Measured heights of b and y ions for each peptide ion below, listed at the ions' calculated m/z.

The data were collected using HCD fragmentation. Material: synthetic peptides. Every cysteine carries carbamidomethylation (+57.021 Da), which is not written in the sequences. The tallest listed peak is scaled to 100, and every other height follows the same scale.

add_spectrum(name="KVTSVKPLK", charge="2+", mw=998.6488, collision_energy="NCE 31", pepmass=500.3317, msms={147.113: (28, "y1"), 228.171: (18, "b2"), 260.197: (5, "y2"), 357.250: (42, "y3"), 370.737: (2, "b7 2+"), 386.750: (6, "y7 2+"), 416.250: (6, "b4"), 427.279: (5, "b8 2+"), 436.284: (3, "y8 2+"), 485.345: (9, "y4"), 515.319: (9, "b5"), 584.413: (5, "y5"), 643.414: (5, "b6"), 671.445: (14, "y6"), 772.493: (100, "y7"), 853.551: (14, "b8"), 871.561: (40, "y8")})

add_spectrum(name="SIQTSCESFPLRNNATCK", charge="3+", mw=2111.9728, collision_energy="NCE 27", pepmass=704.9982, msms={147.113: (9, "y1"), 201.123: (20, "b2"), 307.143: (7, "y2"), 329.182: (11, "b3"), 408.191: (3, "y3"), 430.230: (4, "b4"), 537.280: (18, "y9 2+"), 610.814: (12, "y10 2+"), 654.330: (19, "y11 2+"), 718.851: (17, "y12 2+"), 798.867: (22, "y13 2+"), 842.383: (53, "y14 2+"), 892.906: (100, "y15 2+"), 956.936: (88, "y16 2+"), 1073.552: (9, "y9"), 1307.652: (2, "y11")})

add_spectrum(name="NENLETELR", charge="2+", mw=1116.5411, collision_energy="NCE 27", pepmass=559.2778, msms={175.119: (14, "y1"), 244.093: (70, "b2"), 288.203: (20, "y2"), 358.136: (27, "b3"), 380.714: (2, "y6 2+"), 417.246: (12, "y3"), 437.735: (1, "y7 2+"), 471.220: (13, "b4"), 502.256: (2, "y8 2+"), 518.293: (57, "y4"), 600.262: (2, "b5"), 647.336: (80, "y5"), 760.420: (48, "y6"), 874.463: (100, "y7"), 1003.505: (4, "y8")})